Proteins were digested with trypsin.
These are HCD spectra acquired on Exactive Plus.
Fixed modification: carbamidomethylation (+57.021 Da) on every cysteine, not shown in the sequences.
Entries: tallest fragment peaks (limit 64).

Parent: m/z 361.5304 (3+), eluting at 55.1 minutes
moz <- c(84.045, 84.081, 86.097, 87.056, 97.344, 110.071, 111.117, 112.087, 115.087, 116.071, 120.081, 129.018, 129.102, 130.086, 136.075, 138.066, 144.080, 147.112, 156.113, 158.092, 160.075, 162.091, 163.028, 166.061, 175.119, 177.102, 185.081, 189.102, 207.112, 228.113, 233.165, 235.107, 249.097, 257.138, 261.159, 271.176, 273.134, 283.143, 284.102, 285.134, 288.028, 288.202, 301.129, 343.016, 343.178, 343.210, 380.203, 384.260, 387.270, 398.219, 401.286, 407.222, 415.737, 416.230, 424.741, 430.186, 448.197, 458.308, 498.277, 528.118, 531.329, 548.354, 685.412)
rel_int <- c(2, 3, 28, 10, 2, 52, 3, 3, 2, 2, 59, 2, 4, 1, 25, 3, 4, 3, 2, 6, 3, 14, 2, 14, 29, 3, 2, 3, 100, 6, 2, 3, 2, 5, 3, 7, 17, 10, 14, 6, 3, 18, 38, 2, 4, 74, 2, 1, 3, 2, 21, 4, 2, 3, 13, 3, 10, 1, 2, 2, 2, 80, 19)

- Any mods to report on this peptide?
  Modifications to report: none.

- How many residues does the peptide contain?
  8 residues long.

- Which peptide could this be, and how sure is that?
    SFYHFLLR (99%)

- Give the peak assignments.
  y(1) 175.119
y(2) 288.202
y(3) 401.286
y(4) 548.354
y(5) 685.412
y(5)++ 343.210
y(6)++ 424.741
y(7)++ 498.277
b(2) 235.107
y(1)-NH3 158.092
y(2)-NH3 271.176
y(3)-NH3 384.260
y(4)-NH3 531.329
y(6)-NH3++ 416.230
a(2) 207.112
FL-CO internal 233.165
HF-CO internal 257.138
FL internal 261.159
YH-CO internal 273.134
HF internal 285.134
YH internal 301.129
HFL internal 398.219
FYH internal 448.197
imm. L/I 86.097
imm. H 110.071
imm. R-NH3 112.087
imm. F 120.081
imm. Y 136.075

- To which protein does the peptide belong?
  Tyrosine recombinase XerD (xerD, Q2RIC9), residues 79 to 86 (not unique: other genes encoding it, 1).

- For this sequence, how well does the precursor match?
  The expected m/z is 361.5309, making the error -1.4 ppm.

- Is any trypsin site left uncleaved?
  The peptide contains none.